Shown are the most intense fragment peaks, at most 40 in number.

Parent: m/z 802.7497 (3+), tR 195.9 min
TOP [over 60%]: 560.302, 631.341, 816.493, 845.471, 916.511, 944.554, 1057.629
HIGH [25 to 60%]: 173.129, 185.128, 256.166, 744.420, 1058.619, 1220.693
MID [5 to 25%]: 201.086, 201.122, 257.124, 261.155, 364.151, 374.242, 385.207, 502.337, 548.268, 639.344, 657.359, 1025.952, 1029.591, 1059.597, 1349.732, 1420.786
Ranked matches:
- TVQQTVGSATTSSELATLAGELNK: probable
Modified residues: none; Formula: C100H172N28O40; Error: -0.5 ppm; Explained intensity: 45%; Bonds covered: 10 of 23; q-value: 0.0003; Organism: Pseudomonas putida; Precursor neutral mass: 2405.227 Da; Residues whose order the peaks leave open: T1-V2, Q3-V6, G7-E14, G20-E21, N23-K24
Identified fragments: a2 = 173.129, b2 = 201.122, int QQ = 257.124, y2 = 261.155, y3 = 374.242, y5 = 560.302, y6 = 631.341, b6-H2O = 639.344, b6 = 657.359, y7 = 744.420, y8 = 845.471, y9 = 916.511, y10 = 1029.591
Probable second peptide in the scan: AIAEYLQSNITLLR, charge 2, m/z 802.95; its peaks: b2 = 185.128, b3 = 256.166, b4 = 385.207, y4 = 502.337, b5 = 548.268, y7 = 816.493, y8 = 944.554, y9 = 1057.629, y10 = 1220.693, y11 = 1349.732

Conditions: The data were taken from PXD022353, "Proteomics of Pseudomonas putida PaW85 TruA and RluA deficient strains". The analysed material came from Pseudomonas putida KT2440. Sample conditions: strain: PaW85 (KT2440 isogenic); material: whole cells; genotype: truA deletion; medium: M9 glucose + casamino acids; time: mid-log phase. The protein sample was treated with trypsin for digestion. Measurements were performed with LTQ Orbitrap XL as the instrument.